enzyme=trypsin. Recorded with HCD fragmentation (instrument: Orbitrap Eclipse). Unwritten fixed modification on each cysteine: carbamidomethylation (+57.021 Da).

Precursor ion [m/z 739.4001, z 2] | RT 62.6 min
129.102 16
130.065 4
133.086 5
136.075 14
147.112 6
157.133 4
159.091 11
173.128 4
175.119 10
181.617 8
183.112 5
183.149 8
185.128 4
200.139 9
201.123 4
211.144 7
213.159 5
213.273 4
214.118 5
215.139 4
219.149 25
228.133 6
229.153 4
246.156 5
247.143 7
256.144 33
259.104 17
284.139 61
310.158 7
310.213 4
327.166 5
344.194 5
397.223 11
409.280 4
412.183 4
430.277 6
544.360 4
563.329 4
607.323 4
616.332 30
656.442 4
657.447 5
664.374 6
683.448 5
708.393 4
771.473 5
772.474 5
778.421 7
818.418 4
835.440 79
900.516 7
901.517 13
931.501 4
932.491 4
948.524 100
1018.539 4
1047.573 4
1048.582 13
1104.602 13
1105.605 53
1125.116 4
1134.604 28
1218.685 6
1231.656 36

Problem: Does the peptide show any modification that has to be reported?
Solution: No, there is none to report.

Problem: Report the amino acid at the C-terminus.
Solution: Arginine (R)

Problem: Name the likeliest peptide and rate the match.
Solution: FVPWLGNTLQFR (99%)

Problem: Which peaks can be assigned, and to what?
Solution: 159.091 -> imm W, 175.119 -> y1, 215.139 -> internal TL, 219.149 -> a2, 247.143 -> b2, 256.144 -> internal PW-CO, 284.139 -> internal PW, 344.194 -> b3, 397.223 -> internal PWL, 563.329 -> y4, 607.323 -> y10-H2O++, 616.332 -> y10++, 664.374 -> y5, 778.421 -> y6, 818.418 -> y7-NH3, 835.440 -> y7, 931.501 -> y8-NH3, 948.524 -> y8, 1134.604 -> y9, 1231.656 -> y10

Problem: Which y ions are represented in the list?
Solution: y1, y4, y5, y6, y7, y8, y9 and y10.